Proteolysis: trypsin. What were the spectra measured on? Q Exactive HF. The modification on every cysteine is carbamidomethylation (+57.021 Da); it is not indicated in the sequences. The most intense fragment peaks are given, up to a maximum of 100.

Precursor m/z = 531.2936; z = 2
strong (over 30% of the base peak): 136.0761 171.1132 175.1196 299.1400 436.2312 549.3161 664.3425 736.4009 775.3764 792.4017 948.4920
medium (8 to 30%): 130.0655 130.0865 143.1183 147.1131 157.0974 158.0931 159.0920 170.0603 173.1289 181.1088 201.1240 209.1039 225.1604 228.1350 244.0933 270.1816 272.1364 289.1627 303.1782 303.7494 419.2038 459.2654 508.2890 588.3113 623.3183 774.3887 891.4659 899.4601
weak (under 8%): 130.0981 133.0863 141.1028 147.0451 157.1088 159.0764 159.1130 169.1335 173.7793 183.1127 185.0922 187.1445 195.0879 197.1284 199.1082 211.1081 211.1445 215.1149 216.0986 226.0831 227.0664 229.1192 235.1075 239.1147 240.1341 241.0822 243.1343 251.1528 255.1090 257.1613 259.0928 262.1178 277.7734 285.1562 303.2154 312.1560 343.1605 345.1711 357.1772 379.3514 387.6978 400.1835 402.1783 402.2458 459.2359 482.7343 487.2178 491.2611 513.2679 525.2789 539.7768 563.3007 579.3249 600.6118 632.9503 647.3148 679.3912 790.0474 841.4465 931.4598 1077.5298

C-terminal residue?
Arginine, symbol R.

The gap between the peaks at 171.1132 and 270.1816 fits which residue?
A residue mass of 99.0684, that of valine (V), matches the observed gap of 99.0684.

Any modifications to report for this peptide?
No modification to report.

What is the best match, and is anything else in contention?
LGVQDLFNR
Certainty: 0.99

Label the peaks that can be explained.
a2 (143.1183) | int. GV (157.0974) | y1-H2O (157.1088) | y1-NH3 (158.0931) | b2 (171.1132) | y1 (175.1196) | int. DL-CO (201.1240) | int. QD-CO (216.0986) | int. VQ (228.1350) | int. DL (229.1192) | int. QD (244.0933) | int. FN (262.1178) | b3 (270.1816) | y2-NH3 (272.1364) | int. GVQ (285.1562) | y2 (289.1627) | int. VQD (343.1605) | int. QDL (357.1772) | y6-H2O^2+ (387.6978) | int. GVQD (400.1835) | y3-NH3 (419.2038) | y3 (436.2312) | b5 (513.2679) | y4 (549.3161) | y5-NH3 (647.3148) | y5 (664.3425) | y6-H2O (774.3887) | y6-NH3 (775.3764) | y6 (792.4017) | y7 (891.4659) | y8-NH3 (931.4598) | y8 (948.4920)
Probable second peptide in the scan: YYLDFSVR, charge 2, m/z 531.77; its peaks: y4 (508.2890) | y5 (623.3183) | y6 (736.4009) | y7 (899.4601)